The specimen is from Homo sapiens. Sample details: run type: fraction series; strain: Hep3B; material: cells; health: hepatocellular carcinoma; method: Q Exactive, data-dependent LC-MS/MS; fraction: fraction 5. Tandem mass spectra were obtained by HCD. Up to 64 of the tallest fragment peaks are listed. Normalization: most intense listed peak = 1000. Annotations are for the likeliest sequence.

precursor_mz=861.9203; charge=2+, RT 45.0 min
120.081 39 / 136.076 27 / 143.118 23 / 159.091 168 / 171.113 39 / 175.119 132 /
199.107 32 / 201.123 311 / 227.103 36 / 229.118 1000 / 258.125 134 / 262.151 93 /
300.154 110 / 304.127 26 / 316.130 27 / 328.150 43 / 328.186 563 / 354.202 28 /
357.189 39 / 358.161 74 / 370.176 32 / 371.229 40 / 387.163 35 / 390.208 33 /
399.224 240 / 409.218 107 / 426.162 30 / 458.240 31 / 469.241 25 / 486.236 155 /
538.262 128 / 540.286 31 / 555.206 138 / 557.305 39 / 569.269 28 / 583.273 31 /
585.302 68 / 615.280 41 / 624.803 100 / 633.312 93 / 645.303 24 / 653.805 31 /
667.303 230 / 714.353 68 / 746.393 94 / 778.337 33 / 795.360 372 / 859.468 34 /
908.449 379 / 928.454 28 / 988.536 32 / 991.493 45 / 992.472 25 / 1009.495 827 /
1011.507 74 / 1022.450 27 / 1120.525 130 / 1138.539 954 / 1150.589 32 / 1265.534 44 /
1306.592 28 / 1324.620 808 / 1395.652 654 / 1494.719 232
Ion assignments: 120.081 [F immonium], 143.118 [int. VA-CO], 159.091 [W immonium], 171.113 [int. VA], 175.119 [y1], 201.123 [a2], 229.118 [b2], 258.125 [int. AW], 262.151 [y2], 300.154 [int. EVA], 316.130 [int. WE], 328.186 [b3], 357.189 [int. VAW], 371.229 [a4], 387.163 [int. AWE], 399.224 [b4], 409.218 [y3], 486.236 [int. EVAW], 538.262 [y4], 557.305 [a5], 585.302 [b5], 653.805 [y10-H2O++], 667.303 [y5], 778.337 [y6-NH3], 795.360 [y6], 908.449 [y7], 991.493 [y8-H2O], 992.472 [y8-NH3], 1009.495 [y8], 1120.525 [y9-H2O], 1138.539 [y9], 1324.620 [y10], 1395.652 [y11], 1494.719 [y12]
Best candidate: VEVAWETLQEEFSR
Conf.: 0.99
Runners-up: nothing close
Formula: C77H115N19O26
Monoisotopic mass: 1721.8261 Da
Mass error: -0.0 ppm
Matched intensity: 86%
Bonds covered: 12 of 13
Species: Homo sapiens
Measured neutral mass: 1721.826 Da